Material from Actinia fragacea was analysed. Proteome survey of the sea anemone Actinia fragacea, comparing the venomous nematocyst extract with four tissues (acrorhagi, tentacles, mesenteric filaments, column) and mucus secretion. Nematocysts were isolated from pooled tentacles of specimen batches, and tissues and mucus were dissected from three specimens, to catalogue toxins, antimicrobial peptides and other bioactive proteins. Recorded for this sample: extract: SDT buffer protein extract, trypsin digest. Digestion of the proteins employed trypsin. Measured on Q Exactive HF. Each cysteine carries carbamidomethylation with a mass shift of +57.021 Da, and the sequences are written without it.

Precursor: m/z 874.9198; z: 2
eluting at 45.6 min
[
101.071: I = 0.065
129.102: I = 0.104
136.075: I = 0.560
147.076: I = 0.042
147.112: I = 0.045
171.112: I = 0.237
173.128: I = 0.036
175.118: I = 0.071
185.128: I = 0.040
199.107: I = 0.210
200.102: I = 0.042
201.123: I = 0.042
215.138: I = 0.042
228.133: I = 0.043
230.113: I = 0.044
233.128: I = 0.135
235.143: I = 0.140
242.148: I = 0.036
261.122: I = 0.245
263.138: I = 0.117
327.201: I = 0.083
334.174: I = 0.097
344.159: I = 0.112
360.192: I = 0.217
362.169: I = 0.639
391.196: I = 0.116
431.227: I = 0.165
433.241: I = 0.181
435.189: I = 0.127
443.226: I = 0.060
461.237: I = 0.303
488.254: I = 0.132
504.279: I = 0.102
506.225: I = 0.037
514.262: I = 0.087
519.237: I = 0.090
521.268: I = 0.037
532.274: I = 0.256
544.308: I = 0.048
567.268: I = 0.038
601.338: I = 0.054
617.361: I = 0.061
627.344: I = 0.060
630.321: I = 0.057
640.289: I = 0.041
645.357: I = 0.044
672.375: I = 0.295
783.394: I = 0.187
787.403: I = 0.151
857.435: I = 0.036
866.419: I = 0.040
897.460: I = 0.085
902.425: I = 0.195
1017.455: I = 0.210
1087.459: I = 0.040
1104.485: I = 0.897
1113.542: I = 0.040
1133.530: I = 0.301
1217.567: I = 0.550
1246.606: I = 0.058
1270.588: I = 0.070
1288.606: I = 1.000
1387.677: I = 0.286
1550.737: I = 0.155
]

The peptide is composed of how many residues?
The peptide is 16 residues long.

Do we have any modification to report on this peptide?
None.

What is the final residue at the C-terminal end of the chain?
It is arginine (R).

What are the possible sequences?
TPYVALSDDDALQANR (prob. 0.90)

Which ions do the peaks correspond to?
1288.606 -> y12 | 1104.485 -> y10 | 362.169 -> b3 | 136.075 -> Y immonium | 1217.567 -> y11 | 461.237 -> b4 | 672.375 -> y6 | 1387.677 -> y13 | 532.274 -> b5 | 261.122 -> internal PY | 171.112 -> a2 | 360.192 -> internal PYV | 1017.455 -> y9 | 199.107 -> b2 | 902.425 -> y8 | 433.241 -> a4 | 431.227 -> internal PYVA | 1550.737 -> y14 | 787.403 -> y7 | 235.143 -> internal YV-28 | 233.128 -> internal PY-28 | 488.254 -> y4 | 263.138 -> internal YV | 344.159 -> b3-18 | 504.279 -> a5 | 334.174 -> a3 | 514.262 -> b5-18 | 175.118 -> y1 | 1270.588 -> y12-18 | 101.071 -> Q immonium | 617.361 -> a6 | 627.344 -> b6-18 | 443.226 -> b4-18 | 601.338 -> y5 | 544.308 -> internal PYVAL | 645.357 -> b6 | 200.102 -> internal QA | 201.123 -> internal LS | 185.128 -> internal AL | 1087.459 -> y10-17 | 242.148 -> internal LQ | 173.128 -> internal LS-28

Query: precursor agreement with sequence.
By calculation the m/z is 874.9261, which means an error of -7.2 ppm.

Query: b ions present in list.
b2, b3, b4, b5 and b6.

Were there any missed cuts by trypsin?
No missed sites.